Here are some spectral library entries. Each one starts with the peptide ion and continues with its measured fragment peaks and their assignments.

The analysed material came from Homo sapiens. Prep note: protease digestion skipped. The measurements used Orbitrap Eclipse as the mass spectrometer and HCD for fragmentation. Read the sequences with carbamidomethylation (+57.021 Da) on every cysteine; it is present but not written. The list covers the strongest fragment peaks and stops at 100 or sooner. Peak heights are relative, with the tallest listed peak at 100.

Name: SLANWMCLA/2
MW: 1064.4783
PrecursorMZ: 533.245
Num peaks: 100
130.06 7
133.04 58 imm(C(cam))
149.07 8
155.12 5
159.09 21 imm(W)
173.13 100 a(2)
183.11 4 b(2)-H2O
186.09 8 internal AN
201.12 56 b(2)
203.14 49 y(2)
229.10 4
242.13 4
246.13 43 internal CL-CO
254.15 5 b(3)-H2O
264.08 5 internal MC-CO
272.16 15 b(3)
273.14 10 internal NW-CO
274.12 29 internal CL
290.13 6 internal WM-CO
292.08 31 internal MC
299.17 5 internal LAN
301.13 17 internal NW
305.65 7
314.17 48
318.13 6 internal WM
327.15 6
341.18 6
345.16 7 y(3)-H2O
352.17 13
355.14 5
360.68 5
363.17 30 y(3)
368.19 7 b(4)-H2O
369.18 7 b(4)-NH3
372.17 22 internal ANW
386.20 23 b(4)
386.68 13
387.17 10
405.16 12 internal MCL
410.18 12
413.22 5
427.21 6
432.18 16
438.20 4
440.23 4
441.19 4
466.21 5
478.16 11 internal WMC
479.18 4
483.23 4
486.19 4
494.21 12 y(4)
500.23 4
501.21 5
503.21 7 internal ANWM
509.25 6
510.24 4
526.28 4
527.26 14
528.26 4
537.25 7
544.29 16 a(5)
545.28 5
554.27 18 b(5)-H2O
555.26 29 b(5)-NH3
572.28 41 b(5)
573.27 12
592.26 5
610.30 12
624.28 5
627.32 4
640.30 7
641.30 13
642.29 5
646.22 4
658.30 9
659.30 4
663.24 7
668.29 11
675.33 6 a(6)
680.29 4 y(5)
685.31 14 b(6)-H2O
686.30 38 b(6)-NH3
703.32 28 b(6)
715.28 4
720.35 6
737.32 4
754.35 6
755.32 16
759.29 5
770.33 4
772.35 21
776.31 4
818.33 8
828.32 8
835.36 5 a(7)
845.34 7 b(7)-H2O
846.33 47 b(7)-NH3
863.35 26 b(7)
959.41 5 b(8)-NH3
P(correct): 0.99

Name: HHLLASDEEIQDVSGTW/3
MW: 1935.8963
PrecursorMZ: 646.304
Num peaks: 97
120.08 9
129.10 4
131.07 5
132.08 3
136.07 9
146.06 10
147.10 9
159.09 18 imm(W)
173.13 23
178.05 9
181.56 10
187.07 5
187.11 4 internal VS
188.03 4
188.07 100
201.12 18
204.10 6
205.10 52 y(1)
210.02 28
212.02 7
215.14 5
227.06 4
233.17 4
241.08 3
242.15 6 b(4)-H2O++
244.09 11 internal QD
245.08 10
246.11 5
251.15 4 b(4)++
258.10 6
275.12 18 b(2)
284.14 6
288.13 4 y(2)-H2O
306.15 15 y(2)
324.68 3
343.16 6
345.16 12 y(3)-H2O
357.17 8 internal IQD
370.20 12 b(3)-H2O
373.19 14
374.20 6
387.70 13 b(7)++
392.23 5
432.19 15 y(4)-H2O
432.77 6
452.22 11 b(8)++
457.21 4
460.20 4
475.30 8
488.26 7
501.29 13 b(4)
516.74 26 b(9)++
559.32 5
571.25 4
572.33 15 b(5)
573.29 11
573.78 5
587.32 9
627.31 10
632.32 7
637.31 8 b(11)++
637.82 5
641.34 6 b(6)-H2O
650.36 5
650.70 7
656.34 11
659.36 6 b(6)
674.36 13
675.35 5
685.82 6 b(12)-H2O++
694.83 32 b(12)++
728.34 6
735.36 7 b(13)-H2O++
738.38 5
744.36 9 b(13)++
756.36 6
757.32 9
760.36 5
771.06 9
774.37 24
775.39 12
778.38 6
788.39 8
808.39 10
813.74 9
817.39 7
844.88 6
866.91 9 b(16)++
886.50 9
887.45 8
903.44 24 b(8)
1014.46 6 b(9)-H2O
1032.47 65 b(9)
1034.46 9
1145.55 22 b(10)
1273.64 6
1388.62 8
P(correct): 0.99

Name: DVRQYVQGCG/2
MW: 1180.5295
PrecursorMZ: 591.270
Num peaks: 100
120.08 5
129.10 6
133.04 24 imm(C(cam))
136.07 9 imm(Y)
147.08 2
157.11 3
166.05 3
168.08 5
169.06 6
174.02 2
181.57 3
185.10 2
186.09 9 internal QG
187.11 12 a(2)
190.06 11
201.03 12
203.11 3
210.02 6
215.10 3 b(2)
215.14 3
218.06 50 y(2)-H2O
218.11 3
219.04 13
228.14 6 internal VQ
233.06 4
236.07 48 y(2)
258.05 5
268.14 3
274.09 3
275.09 3
293.09 28 y(3)
295.11 4
301.10 4
317.67 10
328.12 3
329.09 22
331.67 3 b(5)++
332.13 4
346.12 4
354.18 4 b(3)-NH3
367.20 10
371.20 17 b(3)
372.20 4
381.20 6 b(6)++
403.14 18 y(4)-H2O
404.13 8
421.15 15 y(4)
445.23 9 b(7)++
453.91 8
454.25 6
465.23 3 b(8)-NH3++
471.26 5
472.76 5
473.27 3
473.74 7 b(8)++
482.24 9
499.26 16 b(4)
516.79 4
517.28 4
519.30 5
520.23 4
536.77 3
547.30 8 internal VRQY
562.31 2
581.80 5
582.28 6
584.33 4
584.68 5
618.36 7
634.33 17 a(5)
637.00 3
637.32 3
645.31 5 b(5)-NH3
646.35 8
661.34 5
662.33 57 b(5)
662.58 3
675.35 3
720.34 3
733.40 38 a(6)
744.37 4 b(6)-NH3
746.42 6
760.39 4
761.39 98 b(6)
774.41 11
778.40 5
779.42 2
831.44 3
845.43 3
861.45 20 a(7)
872.42 4 b(7)-NH3
889.45 100 b(7)
902.46 3
903.42 3
918.47 15 a(8)
924.45 4
929.44 9 b(8)-NH3
946.47 49 b(8)
967.43 9 y(8)
968.45 3
P(correct): 0.99